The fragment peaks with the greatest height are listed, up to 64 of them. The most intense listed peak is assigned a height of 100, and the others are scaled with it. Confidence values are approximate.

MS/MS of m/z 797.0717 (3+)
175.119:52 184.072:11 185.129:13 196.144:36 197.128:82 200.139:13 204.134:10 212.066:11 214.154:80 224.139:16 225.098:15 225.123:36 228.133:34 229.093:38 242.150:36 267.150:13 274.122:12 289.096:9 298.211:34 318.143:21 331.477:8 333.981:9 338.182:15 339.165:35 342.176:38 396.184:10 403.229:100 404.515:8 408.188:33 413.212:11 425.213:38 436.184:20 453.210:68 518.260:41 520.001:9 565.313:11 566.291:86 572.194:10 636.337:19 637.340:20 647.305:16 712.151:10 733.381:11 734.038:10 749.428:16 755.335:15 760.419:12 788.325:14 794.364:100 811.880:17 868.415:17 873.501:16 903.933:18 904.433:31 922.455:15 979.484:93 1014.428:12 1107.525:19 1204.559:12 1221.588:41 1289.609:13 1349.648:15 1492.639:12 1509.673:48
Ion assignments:
ion	m/z
y1	175.12
internal-LA	185.13
internal-LN-CO	200.14
a2	214.15
b2-H2O	224.14
b2-NH3	225.12
internal-LN	228.13
internal-NN	229.09
b2	242.15
internal-LC(cam)	274.12
internal-C(cam)Q	289.10
internal-LAL	298.21
b3-H2O	338.18
b3-NH3	339.17
internal-LNN	342.18
y3	403.23
internal-NNLA	413.21
b4-NH3	453.21
y4	518.26
b5-H2O	565.31
b5-NH3	566.29
b6-H2O	636.34
b6-NH3	637.34
y5	647.31
b7-H2O	749.43
y12++	755.34
y6	794.36
y13++	811.88
y14++	868.42
y15++	903.93
y15++ M+1	904.43
y7	922.46
y8	979.48
y9	1107.53
y10-NH3	1204.56
y10	1221.59
y11	1349.65
y12-NH3	1492.64
y12	1509.67
Candidate: QLNNLALLC(cam)QNQGKFEDVER
ID confidence: 99%
Molecular formula: C101H165N31O34S

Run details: Origin (species): Homo sapiens. The sample: material: cultured cells; fraction: HILIC fraction 12. Digest: trypsin. Dissociation method: HCD.